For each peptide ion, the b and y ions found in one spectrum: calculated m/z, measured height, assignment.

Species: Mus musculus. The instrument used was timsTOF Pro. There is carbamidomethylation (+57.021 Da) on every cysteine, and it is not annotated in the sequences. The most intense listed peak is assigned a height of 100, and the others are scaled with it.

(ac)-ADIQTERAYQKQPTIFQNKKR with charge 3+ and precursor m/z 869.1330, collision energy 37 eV
431.309 37 y3
545.352 55 y4
566.335 91 y9^2+
609.791 78 b10^2+
630.365 94 y10^2+
694.412 83 y11^2+
737.868 95 b12^2+
786.394 91 b13^2+
820.479 77 y6
927.453 100 b8
933.563 29 y7
1090.516 42 b9

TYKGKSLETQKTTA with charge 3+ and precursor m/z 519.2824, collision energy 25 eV
325.179 61 y6^2+
420.245 82 y4
454.248 22 b8^2+
489.759 33 y9^2+
504.772 37 b9^2+
548.304 36 y5
568.801 29 b10^2+
578.330 11 b5
582.317 45 y11^2+
632.848 38 b11^2+
646.364 87 y12^2+
649.352 100 y6
665.362 20 b6
683.372 21 b12^2+
727.896 32 y13^2+
778.394 32 y7
907.488 68 b8
978.510 12 y9
1008.536 20 b9

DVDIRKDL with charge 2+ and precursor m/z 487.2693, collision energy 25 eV
330.130 26 b3
375.224 30 y3
531.325 42 y4
644.409 62 y5
727.410 36 b6
759.436 100 y6
842.437 5 b7

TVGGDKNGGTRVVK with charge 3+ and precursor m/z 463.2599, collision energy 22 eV
415.746 9 y8^2+
479.793 3 y9^2+
537.307 11 y10^2+
565.817 9 y11^2+
594.328 100 y12^2+
602.398 5 y5
621.333 9 b13^2+
643.862 9 y13^2+
659.420 9 y6
672.331 8 b7
716.441 9 y7
830.484 16 y8
958.579 7 y9

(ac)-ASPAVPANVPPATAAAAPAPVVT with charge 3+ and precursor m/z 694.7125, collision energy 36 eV
298.140 100 b3
369.177 91 b4
468.245 58 b5
583.345 48 y6
849.446 54 b9

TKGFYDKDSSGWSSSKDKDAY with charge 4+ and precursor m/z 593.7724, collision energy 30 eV
434.240 16 b4
478.230 52 b8^2+
500.733 100 y9^2+
593.772 55 y10^2+
597.303 34 b5
622.283 35 y11^2+
686.812 29 b12^2+
709.315 38 y13^2+
712.330 25 b6
766.829 42 y14^2+
826.394 36 y7
888.390 25 y16^2+
913.426 49 y8
1000.458 21 y9
1060.482 36 b19^2+

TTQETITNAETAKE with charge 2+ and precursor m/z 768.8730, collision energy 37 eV
347.193 100 y3
448.240 60 y4
460.204 60 b4
561.251 64 b5
577.283 10 y5
648.320 58 y6
674.336 38 b6
762.363 83 y7
775.383 52 b7
863.411 56 y8
889.426 47 b8
960.463 35 b9
976.495 13 y9
1077.542 84 y10

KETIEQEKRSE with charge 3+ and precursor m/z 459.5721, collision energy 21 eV
359.193 34 b3
391.194 60 y3
453.220 50 y7^2+
519.289 52 y4
560.286 100 y9^2+
601.319 18 b5
624.807 69 y10^2+
648.331 43 y5
776.390 43 y6
858.420 39 b7
905.432 43 y7